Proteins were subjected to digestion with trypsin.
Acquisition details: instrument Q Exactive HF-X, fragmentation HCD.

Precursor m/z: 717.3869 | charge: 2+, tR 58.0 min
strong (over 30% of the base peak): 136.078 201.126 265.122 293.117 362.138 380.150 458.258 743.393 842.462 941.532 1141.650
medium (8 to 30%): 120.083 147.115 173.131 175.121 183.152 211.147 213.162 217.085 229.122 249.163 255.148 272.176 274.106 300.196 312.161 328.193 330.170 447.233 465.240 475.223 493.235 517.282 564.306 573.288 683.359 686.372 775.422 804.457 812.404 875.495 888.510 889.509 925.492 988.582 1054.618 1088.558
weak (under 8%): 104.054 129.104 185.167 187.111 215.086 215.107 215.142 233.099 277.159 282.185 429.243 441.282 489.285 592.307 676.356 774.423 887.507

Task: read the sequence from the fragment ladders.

Neutral precursor mass: 1432.759 Da, from m/z 717.3869 at charge 2+.

y ladder, starting at 19.018 for water plus a proton, read from the C-terminus:
y1 175.121: +156.103 = R
y2 272.176: +97.055 = P
y3 458.258: +186.082 = W
y4 573.288: +115.030 = D
y5 686.372: +113.084 = L/I
y6 743.393: +57.021 = G
y7 842.462: +99.069 = V
y8 941.532: +99.070 = V
y9 1054.618: +113.086 = L/I
y10 1141.650: +87.032 = S
From the last y ion up to MH+: 292.12 = possibly E + Y (order not shown)

b-ion ladder, read starting at the N-terminus, from a single proton (1.007):
b2 293.117: +292.110 = possibly E + Y (order not shown)
b3 380.150: +87.033 = S
b4 493.235: +113.085 = L/I
b5 592.307: +99.072 = V

What the steps support is [gap 292.110]SLVVGLDWPR; they leave the rest open. Leu and Ile weigh the same, so both are written L.

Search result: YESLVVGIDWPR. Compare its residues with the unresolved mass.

- YE: calculated 292.106, observed 292.110
Whole peptide: calculated 1432.735 Da, measured 1432.759.

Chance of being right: 99%
Peak annotations:
136.078  immonium Y
173.131  internal SL-CO
175.121  y1
185.167  internal LV-CO
201.126  internal SL
213.162  internal LV
217.085  internal ES
255.148  y2-NH3
265.122  a2
272.176  y2
282.185  internal SLV-H2O
293.117  b2
300.196  internal SLV
362.138  b3-H2O
380.150  b3
429.243  internal ESLV
458.258  y3
465.240  a4
475.223  b4-H2O
493.235  b4
564.306  a5
573.288  y4
592.307  b5
686.372  y5
743.393  y6
842.462  y7
941.532  y8
1054.618  y9
1141.650  y10
Another precursor seems to contribute: DITDVIVADVGASR [z=2] - b2 229.122, b3 330.170, y5 489.285, y8 774.423, y9 887.507